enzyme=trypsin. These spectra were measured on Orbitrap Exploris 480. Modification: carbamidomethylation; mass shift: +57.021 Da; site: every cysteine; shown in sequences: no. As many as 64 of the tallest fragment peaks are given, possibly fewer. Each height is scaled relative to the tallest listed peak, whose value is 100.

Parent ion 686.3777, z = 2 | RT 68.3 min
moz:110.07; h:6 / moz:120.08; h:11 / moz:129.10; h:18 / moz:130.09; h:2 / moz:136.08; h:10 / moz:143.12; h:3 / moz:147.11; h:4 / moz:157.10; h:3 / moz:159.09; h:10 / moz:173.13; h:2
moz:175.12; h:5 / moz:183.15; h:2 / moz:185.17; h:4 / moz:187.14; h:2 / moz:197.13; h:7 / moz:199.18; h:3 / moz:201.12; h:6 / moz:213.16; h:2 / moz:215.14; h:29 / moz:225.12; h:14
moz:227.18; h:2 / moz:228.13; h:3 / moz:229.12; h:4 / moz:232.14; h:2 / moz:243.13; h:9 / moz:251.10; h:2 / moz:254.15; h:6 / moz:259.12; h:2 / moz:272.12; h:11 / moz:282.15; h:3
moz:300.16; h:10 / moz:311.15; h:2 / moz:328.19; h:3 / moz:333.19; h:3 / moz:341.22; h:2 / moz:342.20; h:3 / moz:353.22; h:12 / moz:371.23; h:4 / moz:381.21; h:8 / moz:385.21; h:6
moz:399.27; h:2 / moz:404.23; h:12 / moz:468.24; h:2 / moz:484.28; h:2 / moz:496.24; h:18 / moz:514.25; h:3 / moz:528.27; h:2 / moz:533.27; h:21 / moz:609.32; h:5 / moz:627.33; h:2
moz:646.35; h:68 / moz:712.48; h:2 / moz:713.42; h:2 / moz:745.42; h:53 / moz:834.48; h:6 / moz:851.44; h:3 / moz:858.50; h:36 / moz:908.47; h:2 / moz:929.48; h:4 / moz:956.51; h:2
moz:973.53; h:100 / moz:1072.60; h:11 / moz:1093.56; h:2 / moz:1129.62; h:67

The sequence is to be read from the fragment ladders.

The 2+ precursor ion, m/z 686.3777, has neutral mass 1370.741 Da.

The y series goes from the C-terminus, and its starting value is water plus a proton (19.018):
y1 175.12: +156.10 = R
y2 232.14: +57.02 = G
y3 333.19: +101.05 = T
y4 404.23: +71.04 = A
y5 533.27: +129.04 = E
y6 646.35: +113.08 = L/I
y7 745.42: +99.07 = V
y8 858.50: +113.08 = L/I
y9 973.53: +115.03 = D
y10 1072.60: +99.07 = V
y11 1129.62: +57.02 = G
Subtracting the last y ion from MH+: 242.13 = a mass that would fit E + L/I, or K + N

The b series goes from the N-terminus, and its starting value is a proton (1.007):
b2 243.13: +242.12 = a mass that would fit E + L/I, or K + N
b3 300.16: +57.03 = G
b5 514.25: +214.09 = a mass that would fit D + V
b6 627.33: +113.08 = L/I

Combined: [242.12 Da]GVDLVLEATGR. These steps give only the mass of each gap. Each L may be isoleucine.

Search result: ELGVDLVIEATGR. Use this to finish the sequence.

- EL: calculated 242.127, observed 242.12
The peptide's calculated mass is 1370.741 Da.

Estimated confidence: firm
Peak labels: y1+ (175.12); y2+ (232.14); y3+ (333.19); y4+ (404.23); y5+ (533.27); y6+ (646.35); y7+ (745.42); y8+ (858.50); y9+ (973.53); y10+ (1072.60); y11+ (1129.62); b2+ (243.13); b3+ (300.16); b5+ (514.25); b6+ (627.33); y9-NH3+ (956.51); b2-H2O+ (225.12); b3-H2O+ (282.15); b4-H2O+ (381.21); b5-H2O+ (496.24); b6-H2O+ (609.32); a2+ (215.14); int(GV-CO) (129.10); int(GV) (157.10); int(LV-CO) (185.17); int(DL-CO) (201.12); int(LV) (213.16); int(DL) (229.12); int(GVD) (272.12); int(VDL) (328.19); int(VIE) (342.20); int(LGVD) (385.21)